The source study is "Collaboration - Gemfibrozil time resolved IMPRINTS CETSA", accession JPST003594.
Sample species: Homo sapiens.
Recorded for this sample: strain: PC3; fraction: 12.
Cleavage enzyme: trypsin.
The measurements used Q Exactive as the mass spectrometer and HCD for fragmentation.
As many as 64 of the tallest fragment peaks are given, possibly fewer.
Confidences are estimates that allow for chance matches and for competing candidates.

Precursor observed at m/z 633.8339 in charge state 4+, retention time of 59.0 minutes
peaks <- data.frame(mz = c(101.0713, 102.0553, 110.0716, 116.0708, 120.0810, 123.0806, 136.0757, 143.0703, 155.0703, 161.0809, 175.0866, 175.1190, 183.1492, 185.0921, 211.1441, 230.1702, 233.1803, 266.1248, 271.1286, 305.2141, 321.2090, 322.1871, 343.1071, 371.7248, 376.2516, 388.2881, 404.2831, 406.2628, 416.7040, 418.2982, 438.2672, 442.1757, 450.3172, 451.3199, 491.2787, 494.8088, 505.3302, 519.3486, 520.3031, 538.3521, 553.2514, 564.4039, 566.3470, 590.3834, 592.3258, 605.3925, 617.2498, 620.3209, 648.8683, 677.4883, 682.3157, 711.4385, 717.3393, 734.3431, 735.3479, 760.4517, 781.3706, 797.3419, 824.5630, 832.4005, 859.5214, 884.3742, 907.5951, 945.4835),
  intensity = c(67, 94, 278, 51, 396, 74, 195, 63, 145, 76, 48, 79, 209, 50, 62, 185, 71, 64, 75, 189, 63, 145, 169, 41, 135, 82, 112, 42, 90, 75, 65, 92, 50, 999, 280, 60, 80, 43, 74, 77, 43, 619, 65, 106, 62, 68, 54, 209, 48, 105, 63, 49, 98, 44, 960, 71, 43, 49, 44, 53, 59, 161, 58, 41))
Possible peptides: {"[TMTpro]-ADEDPIM[Oxidation]GFHQM[Oxidation]FLLK[TMTpro]": "99%"}
Chemical formula: C102[13C]14H180N22[15N]4O32S2 | Calculated mass: 2531.3049 Da | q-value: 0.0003 | Protein: Nuclear transport factor 2 (NUTF2, P61970) | Organism: Homo sapiens
What each peak is: 101.0713 [Q immonium], 102.0553 [E immonium], 110.0716 [H immonium], 120.0810 [F immonium], 183.1492 [int. PI-CO], 211.1441 [int. PI], 266.1248 [int. HQ], 305.2141 [cleaved tag], 376.2516 [b(1)], 451.3199 [y(1)], 491.2787 [b(2)], 564.4039 [y(2)], 592.3258 [a(3)], 620.3209 [b(3)], 677.4883 [y(3)], 717.3393 [b(10)++], 735.3479 [b(4)], 781.3706 [b(11)++], 824.5630 [y(4)], 832.4005 [b(5)], 907.5951 [y(5)-CH4SO], 945.4835 [b(6)]